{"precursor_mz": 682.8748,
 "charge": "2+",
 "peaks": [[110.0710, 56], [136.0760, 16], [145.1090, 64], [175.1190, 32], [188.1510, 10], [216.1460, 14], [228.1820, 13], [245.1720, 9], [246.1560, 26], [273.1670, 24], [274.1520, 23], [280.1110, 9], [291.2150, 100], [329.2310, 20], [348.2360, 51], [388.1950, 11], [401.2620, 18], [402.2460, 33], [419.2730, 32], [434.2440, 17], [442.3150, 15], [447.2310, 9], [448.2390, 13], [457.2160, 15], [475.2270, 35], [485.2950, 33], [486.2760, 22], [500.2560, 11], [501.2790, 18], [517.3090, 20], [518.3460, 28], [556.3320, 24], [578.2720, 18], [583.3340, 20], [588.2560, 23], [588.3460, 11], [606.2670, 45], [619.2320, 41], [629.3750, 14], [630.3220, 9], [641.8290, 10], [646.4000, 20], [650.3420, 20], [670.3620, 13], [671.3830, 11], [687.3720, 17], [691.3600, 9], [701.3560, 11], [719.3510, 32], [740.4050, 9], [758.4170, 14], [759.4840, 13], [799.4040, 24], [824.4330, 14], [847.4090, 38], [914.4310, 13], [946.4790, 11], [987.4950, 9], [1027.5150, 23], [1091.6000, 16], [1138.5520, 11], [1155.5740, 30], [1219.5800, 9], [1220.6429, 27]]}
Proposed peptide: (+144.10)-EGGSMIQVQK(+144.10)
Certainty: confident, 99%
Chemical formula: C52[13C]6H101N15[15N]2O18S
From protein: Fatty acid-binding protein 9 (Fabp9, O08716)
Protein's organism: Mus musculus
Stretches of unproven order: none
Ion assignments:
291.22,y(1)+
419.27,y(2)+
518.35,y(3)+
646.40,y(4)+
759.48,y(5)+
1091.60,y(9)+
274.15,b(1)+
388.20,b(3)+
475.23,b(4)+
606.27,b(5)+
719.35,b(6)+
847.41,b(7)+
946.48,b(8)+
401.26,y(2)-H2O+
402.25,y(2)-NH3+
629.38,y(4)-NH3+
457.22,b(4)-H2O+
588.26,b(5)-H2O+
246.16,a(1)+
447.23,a(4)+
578.27,a(5)+
691.36,a(6)+
145.11,whole tag

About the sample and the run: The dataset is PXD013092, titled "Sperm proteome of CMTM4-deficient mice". The analysed material came from Mus musculus. Experimental condition: material: sperm; itraq mix: Cmtm4 knockout and wild type. The sample was digested using trypsin. The mass spectrometer used for acquisition was Q Exactive.